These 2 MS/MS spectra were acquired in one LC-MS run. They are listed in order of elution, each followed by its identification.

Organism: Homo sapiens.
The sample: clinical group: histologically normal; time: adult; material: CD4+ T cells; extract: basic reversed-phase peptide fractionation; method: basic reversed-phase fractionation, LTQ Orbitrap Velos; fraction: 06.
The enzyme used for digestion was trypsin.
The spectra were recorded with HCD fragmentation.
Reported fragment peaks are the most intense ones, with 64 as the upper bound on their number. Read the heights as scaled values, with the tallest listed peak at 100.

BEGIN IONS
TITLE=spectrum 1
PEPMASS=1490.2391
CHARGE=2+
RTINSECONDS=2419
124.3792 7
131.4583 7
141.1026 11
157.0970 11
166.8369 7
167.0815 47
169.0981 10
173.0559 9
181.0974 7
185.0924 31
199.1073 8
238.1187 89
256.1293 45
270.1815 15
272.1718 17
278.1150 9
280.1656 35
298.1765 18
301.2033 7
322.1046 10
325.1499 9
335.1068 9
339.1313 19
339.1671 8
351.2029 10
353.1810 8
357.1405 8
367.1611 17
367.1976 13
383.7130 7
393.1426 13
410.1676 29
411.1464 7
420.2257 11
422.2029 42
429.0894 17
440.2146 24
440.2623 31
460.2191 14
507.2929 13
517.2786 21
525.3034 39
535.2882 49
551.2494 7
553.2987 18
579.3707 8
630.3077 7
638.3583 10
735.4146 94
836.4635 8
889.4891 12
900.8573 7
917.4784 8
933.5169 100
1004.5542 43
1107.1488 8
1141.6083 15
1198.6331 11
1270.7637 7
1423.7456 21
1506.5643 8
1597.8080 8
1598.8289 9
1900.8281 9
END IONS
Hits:
- [+43.0058]-EPSAPSIPTPAYQSSPAGGHAPTPPTPAPR: fairly high
Calculated monoisotopic mass: 2978.4522 Da
Precursor error: +3.8 ppm
Ion assignments:
ion	m/z
b1	173.0559
internal PSA-H2O	238.1187
internal PSA	256.1293
y2	272.1718
internal PSI-H2O	280.1656
internal PSI	298.1765
b3-H2O	339.1313
internal PSAP	353.1810
b3	357.1405
internal PTPA	367.1976
b4-H2O	410.1676
internal PSAPS	440.2146
y4	440.2623
internal PAYQ	460.2191
internal PSAPSI	553.2987
y6	638.3583
y7	735.4146
y8	836.4635
y9	933.5169
y10	1004.5542
y11	1141.6083
y12	1198.6331
y15	1423.7456
y17	1597.8080

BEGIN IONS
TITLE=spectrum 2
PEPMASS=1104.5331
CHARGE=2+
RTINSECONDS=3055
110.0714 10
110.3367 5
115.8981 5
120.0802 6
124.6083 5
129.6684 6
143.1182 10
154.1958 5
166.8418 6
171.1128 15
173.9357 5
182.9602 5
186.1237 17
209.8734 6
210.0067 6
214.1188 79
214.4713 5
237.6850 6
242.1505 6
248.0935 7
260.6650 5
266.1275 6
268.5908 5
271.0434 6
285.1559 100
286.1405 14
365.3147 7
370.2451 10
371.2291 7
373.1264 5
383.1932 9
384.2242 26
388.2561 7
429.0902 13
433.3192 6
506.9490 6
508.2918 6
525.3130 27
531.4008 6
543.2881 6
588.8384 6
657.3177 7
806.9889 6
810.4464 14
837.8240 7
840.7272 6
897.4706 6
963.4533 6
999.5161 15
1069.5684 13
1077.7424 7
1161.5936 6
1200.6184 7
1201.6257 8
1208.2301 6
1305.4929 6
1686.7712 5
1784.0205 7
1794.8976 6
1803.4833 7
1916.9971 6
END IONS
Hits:
- [+43.0058]-AVAVDSTGTYMATSGLDHQLK: fairly high
Calculated monoisotopic mass: 2207.0528 Da
Precursor error: -0.5 ppm
Ion assignments:
ion	m/z
Imm-H	110.0714
internal VA-CO	143.1182
internal VA	171.1128
a2	186.1237
b2	214.1188
internal QL	242.1505
internal HQ	266.1275
b3	285.1559
internal AVD	286.1405
y3-H2O	370.2451
y3-NH3	371.2291
b4	384.2242
y3	388.2561
y4-NH3	508.2918
y4	525.3130
y7	810.4464
y10	1069.5684